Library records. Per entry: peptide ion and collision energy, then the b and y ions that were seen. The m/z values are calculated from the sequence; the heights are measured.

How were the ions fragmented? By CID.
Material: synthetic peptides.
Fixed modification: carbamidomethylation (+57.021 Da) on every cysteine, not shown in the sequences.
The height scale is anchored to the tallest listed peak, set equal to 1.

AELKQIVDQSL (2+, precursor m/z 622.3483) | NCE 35
201.087;0.040 b2
219.134;0.090 y2
314.171;0.040 b3
347.193;0.050 y3
442.266;0.040 b4
449.256;0.020 b8^2
462.219;0.380 y4
513.285;0.120 b9^2
522.308;0.080 y9^2
556.801;0.510 b10^2
561.288;0.250 y5
570.325;0.050 b5
674.372;0.040 y6
683.409;0.370 b6
782.477;1.000 b7
802.430;0.100 y7
897.504;0.160 b8
930.525;0.050 y8
1025.563;0.240 b9
1043.609;0.040 y9
1112.595;0.010 b10

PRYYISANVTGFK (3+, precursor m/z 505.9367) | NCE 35
254.161;0.016 b2
276.163;0.161 y5^2
290.648;0.129 b4^2
294.181;0.032 y2
333.184;0.968 y6^2
347.190;0.645 b5^2
351.203;0.226 y3
368.703;0.145 y7^2
390.706;0.419 b6^2
412.219;0.871 y8^2
417.224;0.323 b3
426.224;0.323 b7^2
452.250;0.758 y4
468.761;0.129 y9^2
483.246;0.500 b8^2
532.780;0.339 b9^2
550.293;0.032 y10^2
551.319;0.371 y5
580.288;0.581 b4
583.304;0.210 b10^2
611.814;0.032 b11^2
631.824;0.048 y11^2
665.362;1.000 y6
685.349;0.129 b12^2
693.372;0.532 b5
709.875;0.097 y12^2
736.399;0.355 y7
780.404;0.161 b6
823.431;0.693 y8
851.441;0.113 b7
965.484;0.065 b8

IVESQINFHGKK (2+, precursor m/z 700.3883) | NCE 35
213.160;0.080 b2
275.208;0.030 y2
332.229;0.170 y3
342.202;0.090 b3
422.245;0.020 y7^2
429.234;0.050 b4
469.288;0.220 y4
486.275;0.020 y8^2
529.791;0.530 y9^2
557.293;0.130 b5
563.288;0.010 b10^2
594.312;1.000 y10^2
616.357;0.220 y5
627.336;0.140 b11^2
643.846;0.330 y11^2
670.377;0.130 b6
730.399;0.580 y6
784.420;0.060 b7
843.484;0.560 y7
931.488;0.090 b8
971.542;0.210 y8
1058.574;0.500 y9
1068.547;0.300 b9
1125.569;0.090 b10
1187.617;0.530 y10
1253.664;0.190 b11
1286.685;0.020 y11

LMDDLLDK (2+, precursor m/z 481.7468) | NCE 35
245.132;0.150 b2
262.140;0.040 y2
360.159;0.030 b3
375.224;0.030 y3
425.205;0.010 y7^2
475.186;0.030 b4
488.308;0.020 y4
588.270;0.020 b5
603.335;0.050 y5
701.354;0.040 b6
718.362;1.000 y6
816.381;0.030 b7
849.402;0.140 y7

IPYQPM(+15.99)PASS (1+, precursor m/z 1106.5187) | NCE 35
361.172;0.170 y4
502.266;0.170 b4
508.207;0.010 y5
599.319;0.020 b5
605.260;1.000 y6
733.319;0.030 y7
746.354;0.490 b6
896.382;0.060 y8
914.444;0.160 b8
993.435;0.170 y9
1001.476;0.160 b9

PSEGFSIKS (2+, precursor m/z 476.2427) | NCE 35
185.092;0.410 b2
217.634;0.030 y4^2
291.168;0.020 y5^2
314.135;0.300 b3
319.679;0.020 y6^2
347.229;0.180 y3
371.156;0.150 b4
384.200;0.050 y7^2
423.721;0.070 b8^2
427.716;0.070 y8^2
434.261;0.470 y4
518.225;0.340 b5
581.329;0.230 y5
605.257;0.250 b6
638.351;0.880 y6
767.393;1.000 y7
846.436;0.060 b8
854.425;0.770 y8

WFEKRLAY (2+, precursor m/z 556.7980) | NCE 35
182.081;0.235 y1
253.118;0.059 y2
261.655;0.098 y4^2
296.150;0.078 b4^2
334.155;0.216 b2
366.202;0.078 y3
374.200;0.039 b5^2
390.224;0.059 y6^2
430.742;0.059 b6^2
463.198;0.118 b3
463.758;0.412 y7^2
466.261;0.608 b7^2
522.303;0.235 y4
650.398;0.510 y5
747.394;0.078 b5
779.441;1.000 y6
860.478;0.039 b6
926.509;0.216 y7
931.515;0.274 b7

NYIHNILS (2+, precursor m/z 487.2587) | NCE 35
219.134;0.090 y2
278.114;0.040 b2
332.218;0.080 y3
378.195;0.130 b6^2
430.237;0.070 y7^2
434.737;1.000 b7^2
446.261;0.010 y4
528.257;0.020 b4
583.320;0.010 y5
642.299;0.040 b5
696.404;0.090 y6
755.383;0.360 b6
868.468;0.170 b7

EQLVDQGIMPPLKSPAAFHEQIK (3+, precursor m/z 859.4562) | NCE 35
258.108;0.010 b2
371.193;0.020 b3
388.255;0.010 y3
436.735;0.060 y7^2
470.261;0.020 b4
472.253;0.010 y8^2
517.298;0.020 y4
520.780;0.070 y9^2
564.296;0.030 y10^2
585.288;0.020 b5
628.343;0.080 y11^2
654.357;0.040 y5
684.885;0.030 y12^2
713.346;0.050 b6
725.392;0.020 b13^2
733.412;0.060 y13^2
768.908;0.040 b14^2
770.368;0.040 b7
781.938;1.000 y14^2
801.425;0.050 y6
817.435;0.050 b15^2
847.458;0.200 y15^2
872.462;0.030 y7
883.452;0.020 b8
888.472;0.010 b17^2
904.000;0.090 y16^2
932.511;0.370 y17^2
943.500;0.020 y8
962.006;0.020 b18^2
996.540;0.360 y18^2
1014.492;0.090 b9
1030.535;0.040 b19^2
1040.552;0.130 y9
1054.054;0.700 y19^2
1095.057;0.090 b20^2
1103.588;0.330 y20^2
1111.545;0.020 b10
1127.584;0.080 y10
1159.086;0.080 b21^2
1160.130;0.170 y21^2
1215.628;0.030 b22^2
1321.682;0.010 b12

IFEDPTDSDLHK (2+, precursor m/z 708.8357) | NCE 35
261.160;0.210 b2
284.172;0.020 y2
390.202;0.070 b3
397.256;0.040 y3
456.725;0.180 y8^2
505.229;0.330 b4
512.283;0.030 y4
514.238;0.050 y9^2
578.759;0.190 y10^2
599.315;0.130 y5
602.282;0.010 b5
635.783;0.020 b11^2
652.294;0.220 y11^2
714.342;0.010 y6
815.389;0.060 y7
818.357;0.090 b7
905.389;0.020 b8
912.442;1.000 y8
1020.416;0.050 b9
1027.469;0.400 y9
1133.500;0.030 b10
1156.512;0.350 y10
1270.559;0.070 b11
1303.580;0.020 y11

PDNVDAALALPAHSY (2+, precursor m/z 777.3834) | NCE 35
327.130;0.040 b3
406.172;0.050 y3
426.198;0.080 b4
477.209;0.010 y4
541.225;0.150 b5
574.262;1.000 y5
612.262;0.070 b6
643.330;0.060 b13^2
683.299;0.110 b7
686.846;0.020 b14^2
687.346;0.520 y6
758.383;0.330 y7
796.384;0.110 b8
867.421;0.270 b9
871.467;0.220 y8
942.504;0.170 y9
980.505;0.510 b10
1013.541;0.140 y10
1128.568;0.190 y11
1148.595;0.020 b12
1227.637;0.020 y12
1341.680;0.020 y13

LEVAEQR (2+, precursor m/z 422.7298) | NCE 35
243.134;0.570 b2
301.666;0.030 y5^2
303.178;0.060 y2
342.202;0.130 b3
413.239;0.090 b4
432.220;0.090 y3
503.257;0.310 y4
542.282;0.020 b5
602.326;1.000 y5
731.368;0.040 y6

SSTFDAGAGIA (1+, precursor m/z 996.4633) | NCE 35
459.256;0.020 y6
574.283;0.020 y7
609.251;0.030 b6
666.273;0.020 b7
721.352;0.020 y8
737.310;0.170 b8
794.332;0.150 b9
822.399;0.020 y9
907.416;1.000 b10

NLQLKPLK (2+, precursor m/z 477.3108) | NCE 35
147.113;0.050 y1
228.134;0.170 b2
260.197;0.020 y2
356.193;0.280 b3
357.250;0.430 y3
363.747;0.080 y6^2
420.289;0.230 y7^2
469.277;1.000 b4
485.345;0.140 y4
597.372;0.020 b5
598.429;0.400 y5
694.425;0.010 b6
726.487;0.690 y6
807.509;0.140 b7